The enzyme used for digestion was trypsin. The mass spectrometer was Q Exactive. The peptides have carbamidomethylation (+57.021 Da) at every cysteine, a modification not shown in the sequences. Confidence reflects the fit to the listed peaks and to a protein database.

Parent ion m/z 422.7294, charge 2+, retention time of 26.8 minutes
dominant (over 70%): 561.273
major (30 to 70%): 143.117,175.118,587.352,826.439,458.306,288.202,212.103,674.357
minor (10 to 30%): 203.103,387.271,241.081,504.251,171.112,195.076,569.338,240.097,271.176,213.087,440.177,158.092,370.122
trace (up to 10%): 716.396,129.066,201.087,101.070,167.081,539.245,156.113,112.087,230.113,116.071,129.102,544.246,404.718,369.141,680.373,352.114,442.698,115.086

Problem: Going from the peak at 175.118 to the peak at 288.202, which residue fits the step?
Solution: The interval measures 113.084 and matches leucine or isoleucine (L/I), residue mass 113.084.

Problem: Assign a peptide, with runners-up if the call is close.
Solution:
- QEEAVLR 99%

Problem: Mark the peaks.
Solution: 101.07 -> a1; 112.09 -> imm R-NH3; 143.12 -> internal AV-CO; 158.09 -> y1-NH3; 171.11 -> internal AV; 175.12 -> y1; 201.09 -> internal EA; 230.11 -> a2; 240.10 -> b2-H2O; 241.08 -> b2-NH3; 271.18 -> y2-NH3; 288.20 -> y2; 369.14 -> b3-H2O; 370.12 -> b3-NH3; 387.27 -> y3; 440.18 -> b4-H2O; 458.31 -> y4; 539.25 -> b5-H2O; 569.34 -> y5-H2O; 587.35 -> y5; 716.40 -> y6

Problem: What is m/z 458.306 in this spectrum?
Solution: You are looking at y4 at m/z 458.306, which corresponds to the last 4 residues (AVLR), charge 1+.

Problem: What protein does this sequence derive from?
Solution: Isoleucine--tRNA ligase (ileS, A0AA87NP28, Treponema medium), residues 14 to 20.

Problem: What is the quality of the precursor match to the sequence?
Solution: Computed m/z 422.7298, giving -0.9 ppm error.

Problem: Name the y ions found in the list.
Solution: y1, y2, y3, y4, y5 and y6.